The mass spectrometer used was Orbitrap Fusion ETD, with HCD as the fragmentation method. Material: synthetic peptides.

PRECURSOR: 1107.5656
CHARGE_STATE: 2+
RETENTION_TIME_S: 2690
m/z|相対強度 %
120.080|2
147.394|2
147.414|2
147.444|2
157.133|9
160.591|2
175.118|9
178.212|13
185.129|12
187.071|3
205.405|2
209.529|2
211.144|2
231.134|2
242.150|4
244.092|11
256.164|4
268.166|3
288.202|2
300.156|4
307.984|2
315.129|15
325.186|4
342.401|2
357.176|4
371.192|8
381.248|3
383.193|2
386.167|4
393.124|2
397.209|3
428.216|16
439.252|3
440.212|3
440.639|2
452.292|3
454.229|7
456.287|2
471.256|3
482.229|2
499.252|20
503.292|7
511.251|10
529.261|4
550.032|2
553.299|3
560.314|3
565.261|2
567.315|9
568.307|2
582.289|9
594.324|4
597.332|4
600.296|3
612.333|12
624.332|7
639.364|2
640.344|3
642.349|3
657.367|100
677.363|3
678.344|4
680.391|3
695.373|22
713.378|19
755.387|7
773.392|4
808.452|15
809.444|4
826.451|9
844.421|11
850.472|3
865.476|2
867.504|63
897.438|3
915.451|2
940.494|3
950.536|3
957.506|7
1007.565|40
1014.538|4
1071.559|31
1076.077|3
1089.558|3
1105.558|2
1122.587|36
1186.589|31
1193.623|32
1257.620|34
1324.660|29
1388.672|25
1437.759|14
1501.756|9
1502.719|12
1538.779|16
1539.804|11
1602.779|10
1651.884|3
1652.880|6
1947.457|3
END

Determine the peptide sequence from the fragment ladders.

With a charge of 2+, the precursor at m/z 1107.5656 amounts to 2213.117 Da as a neutral molecule.

Starting from water plus a proton (19.018), the y series reads from the C-terminus:
y1 175.118: +156.100 = R
y2 288.202: +113.084 = L/I
y(n) 503.292: +215.090 = a gap, perhaps N + T, or Q + S
y(n) 560.314: +57.022 = G
y(n) 657.367: +97.053 = P
y(n) 867.504: +210.137 = a gap, perhaps L/I + P
y(n) 1014.538: +147.034 = M(+15.99)
y(n) 1071.559: +57.021 = G
y(n) 1186.589: +115.030 = possibly D
y(n) 1257.620: +71.031 = A
y(n) 1388.672: +131.052 = M
y(n) 1501.756: +113.084 = L/I
Remaining mass between the last y ion and MH+: 712.37 = a gap that this step does not resolve

b ions in order from the N-terminus, measured from a proton (1.007):
b2 185.129: +184.122 = a gap, perhaps A + L/I
b3 256.164: +71.035 = A
b4 371.192: +115.028 = D
b5 499.252: +128.060 = Q
b6 612.333: +113.081 = L/I
b7 713.378: +101.045 = T
b9 957.506: +244.128 = a gap, perhaps F + P, or L/I + M

Reading, N- to C-terminus: {184.122}ADQLTLMA{115.030}GM(+15.99){210.137}PG{215.090}LR (unresolved stretches are given as masses). Read L as L or I.

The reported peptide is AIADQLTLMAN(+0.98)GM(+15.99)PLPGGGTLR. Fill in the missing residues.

Gap 184.122 -> AI (184.121)
Gap 115.030 -> N(+0.98) (115.027)
Gap 210.137 -> PL (210.137)
Gap 215.090 -> GGT (215.091)
Its calculated mass is 2213.118 Da, and the precursor gives 2213.117.

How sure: firm
Interpreted peaks:
m/z 175.118: y(1) +R
m/z 288.202: y(2) +L
m/z 503.292: y(5) +GGT
m/z 560.314: y(6) +G
m/z 657.367: y(7) +P
m/z 867.504: y(9) +PL
m/z 1014.538: y(10) +M(+15.99)
m/z 1071.559: y(11) +G
m/z 1186.589: y(12) +N(+0.98)
m/z 1257.620: y(13) +A
m/z 1388.672: y(14) +M
m/z 1501.756: y(15) +L
m/z 1602.779: y(16) +T
m/z 185.129: b(2) +AI
m/z 256.164: b(3) +A
m/z 371.192: b(4) +D
m/z 499.252: b(5) +Q
m/z 612.333: b(6) +L
m/z 713.378: b(7) +T
m/z 957.506: b(9) +LM
m/z 639.364: y(7)-H2O
m/z 640.344: y(7)-NH3
m/z 850.472: y(9)-NH3
m/z 950.536: y(10)-CH4SO
m/z 1007.565: y(11)-CH4SO
m/z 1122.587: y(12)-CH4SO
m/z 1193.623: y(13)-CH4SO
m/z 1324.660: y(14)-CH4SO
m/z 1437.759: y(15)-CH4SO
m/z 1538.779: y(16)-CH4SO
m/z 1651.884: y(17)-CH4SO
m/z 482.229: b(5)-NH3
m/z 594.324: b(6)-H2O
m/z 695.373: b(7)-H2O
m/z 808.452: b(8)-H2O
m/z 809.444: b(8)-NH3
m/z 157.133: a(2)
m/z 471.256: a(5)
m/z 187.071: int(AD)
m/z 211.144: int(PL)
m/z 242.150: int(QL)
m/z 244.092: int(DQ)
m/z 268.166: int(LPG)
m/z 300.156: int(IAD)
m/z 315.129: int(ADQ)
m/z 325.186: int(LPGG)
m/z 357.176: int(DQL)
m/z 428.216: int(IADQ)
m/z 456.287: int(QLTL)
m/z 1539.804: y(16)-CH4SO isotope